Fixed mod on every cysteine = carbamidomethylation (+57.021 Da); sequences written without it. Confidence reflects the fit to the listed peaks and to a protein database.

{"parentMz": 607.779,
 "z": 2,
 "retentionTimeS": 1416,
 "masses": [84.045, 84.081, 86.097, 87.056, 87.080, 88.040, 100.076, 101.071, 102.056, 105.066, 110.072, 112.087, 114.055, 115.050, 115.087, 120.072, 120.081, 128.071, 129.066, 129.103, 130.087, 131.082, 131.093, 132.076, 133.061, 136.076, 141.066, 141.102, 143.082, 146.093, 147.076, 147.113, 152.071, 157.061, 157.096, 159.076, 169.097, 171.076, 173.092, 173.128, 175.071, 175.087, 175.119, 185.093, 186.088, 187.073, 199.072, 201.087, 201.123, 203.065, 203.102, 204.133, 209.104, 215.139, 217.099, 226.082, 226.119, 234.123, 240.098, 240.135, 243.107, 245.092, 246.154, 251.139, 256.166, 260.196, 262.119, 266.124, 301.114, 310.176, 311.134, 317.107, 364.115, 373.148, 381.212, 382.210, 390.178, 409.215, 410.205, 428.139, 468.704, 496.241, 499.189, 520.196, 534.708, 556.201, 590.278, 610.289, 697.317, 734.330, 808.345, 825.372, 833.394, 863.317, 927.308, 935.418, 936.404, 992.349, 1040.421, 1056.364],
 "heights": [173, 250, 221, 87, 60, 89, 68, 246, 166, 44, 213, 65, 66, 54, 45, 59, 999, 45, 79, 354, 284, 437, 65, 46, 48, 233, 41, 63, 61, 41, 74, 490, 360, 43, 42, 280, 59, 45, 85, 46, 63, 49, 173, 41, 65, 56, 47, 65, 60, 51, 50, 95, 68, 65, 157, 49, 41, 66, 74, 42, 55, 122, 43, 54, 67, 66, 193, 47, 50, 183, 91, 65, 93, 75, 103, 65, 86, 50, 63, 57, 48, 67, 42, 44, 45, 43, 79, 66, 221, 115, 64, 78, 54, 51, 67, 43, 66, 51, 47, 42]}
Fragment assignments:
84.045 imm. Q-NH3
84.081 imm. K-NH3
87.056 imm. N
88.040 imm. D
101.071 imm. Q
120.081 imm. F
129.103 y1-H2O
130.087 y1-NH3
136.076 imm. Y
147.113 y1
234.123 a2
245.092 b2-NH3
262.119 b2
301.114 internal-NDA
310.176 y2
317.107 internal-SND
373.148 b3-NH3
381.212 y3
390.178 b3
468.704 y8-NH3++
496.241 y4
610.289 y5
697.317 y6
808.345 y7-NH3
825.372 y7
935.418 y8-H2O
936.404 y8-NH3
Assignment: FNQQSNDAYK, confident, 99%
Calculated monoisotopic mass: 1213.5364 Da | Backbone bonds with an ion: 8 of 9 | Protein: Cathepsin F (tag-196, O16454) | Species: Caenorhabditis elegans | Order not shown by the fragments: F1-N2

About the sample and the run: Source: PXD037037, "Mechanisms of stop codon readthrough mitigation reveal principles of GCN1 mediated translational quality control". Species listed for the study: Caenorhabditis elegans and Homo sapiens. Cleavage enzyme: trypsin. Instrument and fragmentation method: Q Exactive HF, HCD.